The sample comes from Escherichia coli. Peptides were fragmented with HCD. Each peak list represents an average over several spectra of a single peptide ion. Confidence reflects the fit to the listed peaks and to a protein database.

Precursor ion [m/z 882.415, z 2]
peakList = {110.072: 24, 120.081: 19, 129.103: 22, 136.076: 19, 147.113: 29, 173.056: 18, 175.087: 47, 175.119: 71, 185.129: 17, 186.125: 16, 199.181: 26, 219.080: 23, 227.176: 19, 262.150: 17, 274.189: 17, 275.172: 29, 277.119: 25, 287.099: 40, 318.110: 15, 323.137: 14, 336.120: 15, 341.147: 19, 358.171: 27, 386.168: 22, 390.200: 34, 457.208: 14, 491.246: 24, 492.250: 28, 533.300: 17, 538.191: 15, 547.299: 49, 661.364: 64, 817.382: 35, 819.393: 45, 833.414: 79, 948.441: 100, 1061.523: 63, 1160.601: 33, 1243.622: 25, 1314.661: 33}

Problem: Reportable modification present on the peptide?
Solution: The answer is yes: oxidation on M6 and deamidation on N9.

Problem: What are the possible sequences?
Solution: GDNVAM(ox)VIN(deam)GDQGTISR
Chance of being right: 99%

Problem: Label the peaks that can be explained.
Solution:
m/z 948.441: y9
m/z 833.414: y8
m/z 175.119: y1
m/z 661.364: y6
m/z 1061.523: y10
m/z 287.099: b3
m/z 1160.601: y11
m/z 1314.661: y13-CH4SO
m/z 358.171: a4
m/z 1243.622: y12-CH4SO
m/z 219.080: internal-AM(ox)
m/z 386.168: b4
m/z 173.056: b2
m/z 533.300: y5
m/z 262.150: y2
m/z 457.208: b5

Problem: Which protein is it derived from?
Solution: Uncharacterized protein YfeY (yfeY, P76537), residues 90 to 106.

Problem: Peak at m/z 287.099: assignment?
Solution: m/z 287.099 represents b3, namely the first 3 residues (GDN), charge 1+.

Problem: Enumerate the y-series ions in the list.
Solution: y1, y2, y5, y6, y8, y9, y10 and y11.

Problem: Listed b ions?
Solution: b2, b3, b4 and b5.